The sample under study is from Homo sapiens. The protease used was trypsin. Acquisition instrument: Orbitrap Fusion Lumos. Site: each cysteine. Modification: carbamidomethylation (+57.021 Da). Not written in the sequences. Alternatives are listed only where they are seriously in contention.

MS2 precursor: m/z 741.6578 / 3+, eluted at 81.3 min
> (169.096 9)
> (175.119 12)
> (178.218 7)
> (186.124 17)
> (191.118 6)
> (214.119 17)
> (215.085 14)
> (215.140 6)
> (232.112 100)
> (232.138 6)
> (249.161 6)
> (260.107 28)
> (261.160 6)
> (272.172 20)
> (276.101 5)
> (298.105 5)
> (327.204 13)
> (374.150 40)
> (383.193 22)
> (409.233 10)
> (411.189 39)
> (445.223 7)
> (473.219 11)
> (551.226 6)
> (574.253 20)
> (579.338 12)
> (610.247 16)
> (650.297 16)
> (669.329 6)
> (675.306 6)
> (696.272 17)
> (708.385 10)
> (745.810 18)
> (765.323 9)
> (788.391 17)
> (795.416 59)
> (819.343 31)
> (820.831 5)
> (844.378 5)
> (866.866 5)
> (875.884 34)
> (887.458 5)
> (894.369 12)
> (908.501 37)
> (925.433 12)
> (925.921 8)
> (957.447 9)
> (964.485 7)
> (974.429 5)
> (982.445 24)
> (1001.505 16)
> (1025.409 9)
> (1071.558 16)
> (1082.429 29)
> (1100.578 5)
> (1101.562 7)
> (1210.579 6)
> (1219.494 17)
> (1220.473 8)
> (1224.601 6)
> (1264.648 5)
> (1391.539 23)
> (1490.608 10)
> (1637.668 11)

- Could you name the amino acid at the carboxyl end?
  Arginine, written R.

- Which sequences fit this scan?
  CVNVIFVGDHGMEDVTCDR (0.99)

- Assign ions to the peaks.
  175.12 = y1, 186.12 = int VN-CO, 214.12 = int VN, 232.11 = a2, 260.11 = b2, 261.16 = int IF, 327.20 = int NVI, 374.15 = b3, 445.22 = a4, 473.22 = b4, 551.23 = y4, 610.25 = y10++, 650.30 = y5, 696.27 = y12++, 745.81 = y13++, 765.32 = y6, 819.34 = y14++, 875.88 = y15++, 894.37 = y7, 982.45 = y17++, 1025.41 = y8, 1082.43 = y9, 1219.49 = y10, 1391.54 = y12, 1490.61 = y13, 1637.67 = y14